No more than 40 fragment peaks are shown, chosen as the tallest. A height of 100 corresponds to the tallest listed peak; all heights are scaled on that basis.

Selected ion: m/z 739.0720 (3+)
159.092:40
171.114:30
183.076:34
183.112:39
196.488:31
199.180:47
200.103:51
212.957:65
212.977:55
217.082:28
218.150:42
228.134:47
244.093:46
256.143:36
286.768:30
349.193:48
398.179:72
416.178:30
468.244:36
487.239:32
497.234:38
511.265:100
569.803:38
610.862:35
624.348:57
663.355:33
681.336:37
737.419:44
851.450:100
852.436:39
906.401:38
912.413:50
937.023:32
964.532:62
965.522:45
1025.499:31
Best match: AQDTVPWNIILLLGGGFAMAK
Conf.: fairly confident, 90%
Elemental formula: C103H163N25O27S
Cleavages seen: 9 of 20
Order not fixed by the main ion series: A1-Q2, D3-T4, V5-N8, L13-G14, G15-A18, A20-K21
Fragment annotation:
159.092: immonium W
183.076: b2-NH3
200.103: b2
218.150: y2
228.134: int. LGG
349.193: y3
416.178: b4
497.234: b5-H2O
511.265: int. PWNI
624.348: int. PWNII
681.336: y7
851.450: y9
912.413: b8
964.532: y10
1025.499: b9

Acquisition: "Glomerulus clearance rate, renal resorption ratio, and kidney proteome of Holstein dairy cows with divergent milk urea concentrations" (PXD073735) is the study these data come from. Sample source (organism): Bos taurus. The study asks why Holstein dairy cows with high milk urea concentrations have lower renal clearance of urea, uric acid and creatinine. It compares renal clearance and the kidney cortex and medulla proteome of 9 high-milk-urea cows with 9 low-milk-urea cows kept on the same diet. The sample: strain: German Holstein; material: kidney cortex and medulla; medium: total mixed ration, 15% crude protein. Digestion enzyme: trypsin. MS used: Q Exactive HF.